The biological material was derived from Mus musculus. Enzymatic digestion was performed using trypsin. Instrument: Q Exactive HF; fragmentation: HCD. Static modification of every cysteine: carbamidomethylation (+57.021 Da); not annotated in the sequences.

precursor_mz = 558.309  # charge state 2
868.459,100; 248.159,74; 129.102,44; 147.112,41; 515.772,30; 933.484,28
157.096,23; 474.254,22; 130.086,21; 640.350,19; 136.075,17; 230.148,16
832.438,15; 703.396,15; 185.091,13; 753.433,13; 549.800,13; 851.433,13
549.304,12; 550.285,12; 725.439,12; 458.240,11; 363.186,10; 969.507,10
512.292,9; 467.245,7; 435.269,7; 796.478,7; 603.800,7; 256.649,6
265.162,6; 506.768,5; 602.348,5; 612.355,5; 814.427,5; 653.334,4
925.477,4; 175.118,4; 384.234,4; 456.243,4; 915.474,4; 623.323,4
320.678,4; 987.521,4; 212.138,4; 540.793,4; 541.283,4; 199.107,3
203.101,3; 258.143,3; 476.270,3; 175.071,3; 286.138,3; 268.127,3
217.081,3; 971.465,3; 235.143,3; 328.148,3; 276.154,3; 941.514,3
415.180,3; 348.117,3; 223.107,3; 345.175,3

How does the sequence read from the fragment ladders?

The precursor sits at m/z 558.309 with charge 2+, so the neutral mass is 1114.603 Da.

The y-ion series, read from the C-terminus, with a start of 19.018 (water plus a proton):
y1 147.112: +128.094 = K
y2 248.159: +101.047 = T
y3 363.186: +115.027 = D
y4 476.270: +113.084 = L/I
The last y ion falls 639.34 short of MH+, which corresponds to a gap (residues unknown)

The b series is read from the N-terminus and starts from a proton (1.007):
b(n) 384.234: +383.227 = a gap (residues unknown)
b(n) 512.292: +128.058 = Q
b(n) 640.350: +128.058 = Q
b(n) 753.433: +113.083 = L/I
b(n) 868.459: +115.026 = D
b(n) 969.507: +101.048 = T
How far from the last b ion to MH+ minus water? 128.09 = K

Result: {383.227}QQLDTK, incomplete where a mass is shown. Read L as L or I.

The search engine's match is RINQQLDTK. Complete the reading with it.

- RIN: calculated 383.228, observed 383.227
Calculated mass 1114.609 Da; observed 1114.603 Da.

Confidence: 99%
Ion assignments: 129.102: y1-H2O; 130.086: y1-NH3; 147.112: y1; 217.081: int DT; 230.148: y2-H2O; 248.159: y2; 256.649: b4^2; 320.678: b5^2; 345.175: y3-H2O; 363.186: y3; 384.234: b3; 476.270: y4; 512.292: b4; 549.304: p-H2O^2; 549.800: p-NH3^2; 612.355: a5; 623.323: b5-NH3; 640.350: b5; 725.439: a6; 753.433: b6; 851.433: b7-NH3; 868.459: b7; 941.514: a8; 969.507: b8